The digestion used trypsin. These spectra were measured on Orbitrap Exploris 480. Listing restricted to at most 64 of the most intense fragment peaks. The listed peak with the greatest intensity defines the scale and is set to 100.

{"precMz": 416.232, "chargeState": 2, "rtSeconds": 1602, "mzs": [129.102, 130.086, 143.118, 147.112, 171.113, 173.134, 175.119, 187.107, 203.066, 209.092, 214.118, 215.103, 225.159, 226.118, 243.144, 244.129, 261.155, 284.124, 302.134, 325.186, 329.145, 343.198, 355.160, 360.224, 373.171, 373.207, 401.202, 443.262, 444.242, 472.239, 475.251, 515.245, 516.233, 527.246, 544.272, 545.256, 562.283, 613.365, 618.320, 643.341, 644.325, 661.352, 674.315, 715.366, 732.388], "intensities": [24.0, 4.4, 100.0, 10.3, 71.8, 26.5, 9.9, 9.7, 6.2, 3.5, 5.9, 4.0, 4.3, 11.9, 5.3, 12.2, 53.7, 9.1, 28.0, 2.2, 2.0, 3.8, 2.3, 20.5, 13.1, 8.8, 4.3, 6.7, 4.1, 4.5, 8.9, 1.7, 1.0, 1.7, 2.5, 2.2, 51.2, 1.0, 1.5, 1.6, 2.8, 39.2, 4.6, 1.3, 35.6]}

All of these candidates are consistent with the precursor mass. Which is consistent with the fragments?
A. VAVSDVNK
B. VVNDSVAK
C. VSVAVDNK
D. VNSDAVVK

Answer: A (VAVSDVNK). Match counts for b and y ions: 9 for A, 3 for B, 5 for C and 3 for D.

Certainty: confident, 99%
Explained peaks: 129.10 y1-H2O+ | 130.09 y1-NH3+ | 143.12 a2+ | 147.11 y1+ | 171.11 b2+ | 187.11 int. VS | 203.07 int. SD | 214.12 int. VN | 215.10 int. DV | 243.14 y2-H2O+ | 244.13 y2-NH3+ | 261.16 y2+ | 284.12 int. VSD-H2O | 302.13 int. VSD | 329.15 int. DVN | 343.20 y3-NH3+ | 360.22 y3+ | 373.17 int. AVSD | 401.20 int. VSDV | 444.24 a5+ | 472.24 b5+ | 475.25 y4+ | 544.27 y5-H2O+ | 545.26 y5-NH3+ | 562.28 y5+ | 643.34 y6-H2O+ | 644.33 y6-NH3+ | 661.35 y6+ | 715.37 y7-NH3+ | 732.39 y7+